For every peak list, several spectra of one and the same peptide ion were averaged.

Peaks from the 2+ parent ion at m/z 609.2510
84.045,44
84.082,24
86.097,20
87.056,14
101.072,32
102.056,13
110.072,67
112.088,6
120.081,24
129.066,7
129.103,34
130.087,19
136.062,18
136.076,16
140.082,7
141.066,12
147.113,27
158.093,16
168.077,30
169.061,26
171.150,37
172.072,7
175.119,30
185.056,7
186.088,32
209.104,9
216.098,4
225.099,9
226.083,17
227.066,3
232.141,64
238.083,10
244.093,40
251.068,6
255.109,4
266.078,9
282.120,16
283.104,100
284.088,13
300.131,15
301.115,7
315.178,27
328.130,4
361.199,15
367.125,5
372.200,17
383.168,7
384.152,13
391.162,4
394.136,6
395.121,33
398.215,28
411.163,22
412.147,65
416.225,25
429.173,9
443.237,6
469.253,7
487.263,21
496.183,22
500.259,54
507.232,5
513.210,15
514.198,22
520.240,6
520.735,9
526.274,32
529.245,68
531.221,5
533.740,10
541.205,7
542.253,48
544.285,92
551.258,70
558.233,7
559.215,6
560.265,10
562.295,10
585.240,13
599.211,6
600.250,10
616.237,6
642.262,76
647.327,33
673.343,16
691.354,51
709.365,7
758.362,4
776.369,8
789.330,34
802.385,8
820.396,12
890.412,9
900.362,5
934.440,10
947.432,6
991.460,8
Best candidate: QGNEFGATT(+79.97)GR
P(correct): 0.90
Other contenders: QGNEFGAT(+79.97)TGR, probability 0.10
The peaks do not settle the modification site.
PTMs: phosphorylation on T9
Theoretical neutral mass: 1216.4874 Da
Bonds covered: 8 of 10
Protein: Adenylosuccinate synthetase (purA, P0A7D4)
Residues the ladder does not order: Q1-G2, T8-T9
Annotation for the leading candidate:
| m/z | ion |
|---|---|
| 175.119 | y_1+ +R |
| 232.141 | y_2+ +G |
| 514.198 | y_4+ +TT(+79.97) |
| 585.240 | y_5+ +A |
| 642.262 | y_6+ +G |
| 789.330 | y_7+ +F |
| 186.088 | b_2+ +QG |
| 300.131 | b_3+ +N |
| 429.173 | b_4+ +E |
| 315.178 | y_3-H3PO4+ |
| 416.225 | y_4-H3PO4+ |
| 487.263 | y_5-H3PO4+ |
| 544.285 | y_6-H3PO4+ |
| 691.354 | y_7-H3PO4+ |
| 820.396 | y_8-H3PO4+ |
| 900.362 | y_8-H2O+ |
| 934.440 | y_9-H3PO4+ |
| 991.460 | y_10-H3PO4+ |
| 168.077 | b_2-H2O+ |
| 169.061 | b_2-NH3+ |
| 282.120 | b_3-H2O+ |
| 283.104 | b_3-NH3+ |
| 411.163 | b_4-H2O+ |
| 412.147 | b_4-NH3+ |
| 558.233 | b_5-H2O+ |
| 559.215 | b_5-NH3+ |
| 616.237 | b_6-NH3+ |
| 101.072 | a_1+ |
| 158.093 | a_2+ |
| 560.265 | precursor-H3PO4++ |
| 600.250 | precursor-H2O++ |
| 129.066 | int. GA |
| 172.072 | int. GN |
| 216.098 | int. NE-CO |
| 226.083 | int. NE-H2O |
| 244.093 | int. NE |
| 301.115 | int. GNE |
| 391.162 | int. NEF |
| 84.045 | immonium E-H2O |
| 87.056 | immonium N |
| 102.056 | immonium E |
| 112.088 | immonium R-NH3 |
| 120.081 | immonium F |

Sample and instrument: The biological material was derived from Escherichia coli. Fragmentation method: HCD.